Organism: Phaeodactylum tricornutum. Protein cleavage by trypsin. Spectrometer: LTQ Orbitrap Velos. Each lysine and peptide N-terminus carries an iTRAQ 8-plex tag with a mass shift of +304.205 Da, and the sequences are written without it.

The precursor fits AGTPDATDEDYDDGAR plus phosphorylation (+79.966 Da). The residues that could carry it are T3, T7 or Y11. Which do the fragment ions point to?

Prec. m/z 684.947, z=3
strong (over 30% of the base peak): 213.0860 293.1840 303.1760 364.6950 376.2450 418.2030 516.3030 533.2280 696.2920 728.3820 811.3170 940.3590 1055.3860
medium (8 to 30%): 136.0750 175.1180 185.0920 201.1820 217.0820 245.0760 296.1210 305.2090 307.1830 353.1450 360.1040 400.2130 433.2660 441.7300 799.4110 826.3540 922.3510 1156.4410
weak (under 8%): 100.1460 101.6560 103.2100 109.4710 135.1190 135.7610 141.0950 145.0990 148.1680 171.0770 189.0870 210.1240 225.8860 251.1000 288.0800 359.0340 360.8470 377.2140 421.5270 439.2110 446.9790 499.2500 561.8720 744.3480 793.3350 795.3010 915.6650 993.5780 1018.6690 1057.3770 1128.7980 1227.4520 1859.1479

T3 accounts for b5 at 826.3540 and y10 at 1156.4410, which T7 cannot do. When tested against y6 at 696.2920, y7 at 811.3170 and y9 at 1055.3860, the placement at T3 holds and the placement at Y11 does not. The location is T3: AGT(ph)PDATDEDYDDGAR.

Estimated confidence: 99%
Explained peaks:
175.12: y1
303.18: y3
418.20: y4
533.23: y5
696.29: y6
811.32: y7
940.36: y8
1055.39: y9
1156.44: y10
376.25: b1
433.27: b2
826.35: b5
922.35: y8-18
516.30: b3-98
728.38: b5-98
185.09: internal PD-28
189.09: internal TD-28
213.09: internal PD
217.08: internal TD
245.08: internal DE
288.08: internal DDG
360.10: internal DED
136.08: imm(Y)
305.21: whole tag